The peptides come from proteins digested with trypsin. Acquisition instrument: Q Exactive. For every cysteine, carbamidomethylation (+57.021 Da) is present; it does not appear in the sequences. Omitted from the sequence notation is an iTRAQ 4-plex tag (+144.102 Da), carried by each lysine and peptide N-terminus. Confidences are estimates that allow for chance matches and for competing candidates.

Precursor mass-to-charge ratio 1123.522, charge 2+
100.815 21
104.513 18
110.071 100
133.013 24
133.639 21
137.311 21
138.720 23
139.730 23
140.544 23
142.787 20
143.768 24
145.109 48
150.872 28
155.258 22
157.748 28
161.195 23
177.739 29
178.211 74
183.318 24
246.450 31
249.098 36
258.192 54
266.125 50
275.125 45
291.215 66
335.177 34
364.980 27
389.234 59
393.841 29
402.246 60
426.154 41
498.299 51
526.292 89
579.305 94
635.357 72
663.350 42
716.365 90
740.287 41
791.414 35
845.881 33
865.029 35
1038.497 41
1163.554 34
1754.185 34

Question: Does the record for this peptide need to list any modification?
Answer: Nope.

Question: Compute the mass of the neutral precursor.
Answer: By the relation M = (m/z − 1.00728) × 2, M is 2245.029 Da.

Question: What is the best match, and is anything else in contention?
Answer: LMHHQGECAGHQHCQK (prob. 99%)

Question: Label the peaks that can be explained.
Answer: {"110.07": "imm(H)", "145.11": "tag ion", "258.19": "b1+", "266.13": "internal HQ", "275.13": "internal HH", "291.22": "y1+", "389.23": "b2+", "402.25": "y2-NH3+", "426.15": "internal QHC", "498.30": "a3+", "526.29": "b3+", "579.31": "y3+", "635.36": "a4+", "663.35": "b4+", "716.37": "y4+", "791.41": "b5+", "1038.50": "y7+"}